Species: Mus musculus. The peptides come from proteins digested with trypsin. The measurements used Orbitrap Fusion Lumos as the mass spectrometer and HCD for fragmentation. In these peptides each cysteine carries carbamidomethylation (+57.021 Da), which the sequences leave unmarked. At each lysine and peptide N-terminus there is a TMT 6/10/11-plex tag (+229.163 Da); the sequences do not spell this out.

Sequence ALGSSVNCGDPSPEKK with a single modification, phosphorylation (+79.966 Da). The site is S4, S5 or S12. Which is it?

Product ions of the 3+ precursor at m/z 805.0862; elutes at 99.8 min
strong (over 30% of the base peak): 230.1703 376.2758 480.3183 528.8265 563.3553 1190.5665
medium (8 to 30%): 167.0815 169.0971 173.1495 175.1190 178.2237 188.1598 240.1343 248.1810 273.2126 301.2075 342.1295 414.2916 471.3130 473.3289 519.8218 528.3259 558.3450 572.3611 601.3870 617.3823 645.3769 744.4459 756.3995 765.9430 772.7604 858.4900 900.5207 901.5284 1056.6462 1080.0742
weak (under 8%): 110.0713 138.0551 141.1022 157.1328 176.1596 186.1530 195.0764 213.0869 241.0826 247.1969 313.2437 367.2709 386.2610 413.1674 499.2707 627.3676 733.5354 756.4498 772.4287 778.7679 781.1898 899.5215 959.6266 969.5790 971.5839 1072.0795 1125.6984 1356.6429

b_5 at 645.3769, b_7 at 858.4900 and b_10 at 1190.5665 can be matched with the modification on S12, but not with it on S5. b_4 at 558.3450, b_5 at 645.3769 and b_10 at 1190.5665 can be explained by S12 but not by S4. It sits on S12: ALGSSVNCGDPS[Phospho]PEKK.

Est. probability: 0.99
Ions assigned: {"y_1": 376.2758, "y_2": 733.5354, "y_2++": 367.2709, "y_4": 959.6266, "y_4++": 480.3183, "b_1": 301.2075, "b_2": 414.2916, "b_3": 471.3130, "b_4": 558.3450, "b_5": 645.3769, "b_6": 744.4459, "b_7": 858.4900, "b_10": 1190.5665, "y_6-H3PO4": 1125.6984, "y_6-H3PO4++": 563.3553, "b_5-H2O": 627.3676, "b_12-H3PO4": 1356.6429, "a_1": 273.2126, "a_5": 617.3823, "precursor-H3PO4+++": 772.4287, "intact tag": 230.1703}